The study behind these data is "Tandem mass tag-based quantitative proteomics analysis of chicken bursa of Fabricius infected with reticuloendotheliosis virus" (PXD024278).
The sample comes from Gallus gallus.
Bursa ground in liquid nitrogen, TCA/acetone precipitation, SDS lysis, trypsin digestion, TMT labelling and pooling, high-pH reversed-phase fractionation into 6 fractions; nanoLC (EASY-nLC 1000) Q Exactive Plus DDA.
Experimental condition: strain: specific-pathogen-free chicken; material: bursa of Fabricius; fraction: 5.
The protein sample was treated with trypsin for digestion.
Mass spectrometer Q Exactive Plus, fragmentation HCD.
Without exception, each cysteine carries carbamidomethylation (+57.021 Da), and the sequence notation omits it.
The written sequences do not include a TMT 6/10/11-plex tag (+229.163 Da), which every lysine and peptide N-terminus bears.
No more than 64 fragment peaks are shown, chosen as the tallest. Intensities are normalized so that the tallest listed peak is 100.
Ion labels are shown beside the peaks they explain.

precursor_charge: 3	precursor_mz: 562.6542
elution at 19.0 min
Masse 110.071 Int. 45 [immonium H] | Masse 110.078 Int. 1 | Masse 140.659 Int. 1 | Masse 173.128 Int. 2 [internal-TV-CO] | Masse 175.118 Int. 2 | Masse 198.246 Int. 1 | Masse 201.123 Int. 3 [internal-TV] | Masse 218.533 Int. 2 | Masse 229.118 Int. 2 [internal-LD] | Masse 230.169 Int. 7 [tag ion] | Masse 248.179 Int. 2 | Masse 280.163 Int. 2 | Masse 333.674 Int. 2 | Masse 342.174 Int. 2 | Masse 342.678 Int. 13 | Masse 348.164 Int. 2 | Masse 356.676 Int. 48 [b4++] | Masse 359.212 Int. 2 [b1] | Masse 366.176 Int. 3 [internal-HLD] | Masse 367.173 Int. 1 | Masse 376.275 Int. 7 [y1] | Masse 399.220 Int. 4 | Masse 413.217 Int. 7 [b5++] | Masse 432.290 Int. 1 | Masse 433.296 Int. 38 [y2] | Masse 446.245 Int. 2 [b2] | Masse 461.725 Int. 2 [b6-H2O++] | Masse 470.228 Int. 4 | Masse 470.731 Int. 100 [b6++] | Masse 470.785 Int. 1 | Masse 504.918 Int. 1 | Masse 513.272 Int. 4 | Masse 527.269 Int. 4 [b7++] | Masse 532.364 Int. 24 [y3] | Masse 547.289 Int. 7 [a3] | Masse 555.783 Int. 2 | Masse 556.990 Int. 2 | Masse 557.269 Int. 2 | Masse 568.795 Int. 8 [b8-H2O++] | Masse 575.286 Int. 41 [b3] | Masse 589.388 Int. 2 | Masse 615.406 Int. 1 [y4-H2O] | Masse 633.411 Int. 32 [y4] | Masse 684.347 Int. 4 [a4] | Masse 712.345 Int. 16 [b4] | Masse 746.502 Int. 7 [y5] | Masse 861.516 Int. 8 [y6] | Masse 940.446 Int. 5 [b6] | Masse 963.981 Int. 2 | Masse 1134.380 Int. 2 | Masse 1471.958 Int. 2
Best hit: ESEHLDITVGK - 99%
Mods: only the fixed ones
Precursor error: +0.4 ppm
Matched intensity: 88%
Bond coverage: 10 of 10
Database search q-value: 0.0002
From protein: Thioredoxin related transmembrane protein 4 (TMX4, A0A8V0Z5Y9)
Location: 79-89
Species: Gallus gallus
Residues whose order the peaks leave open: none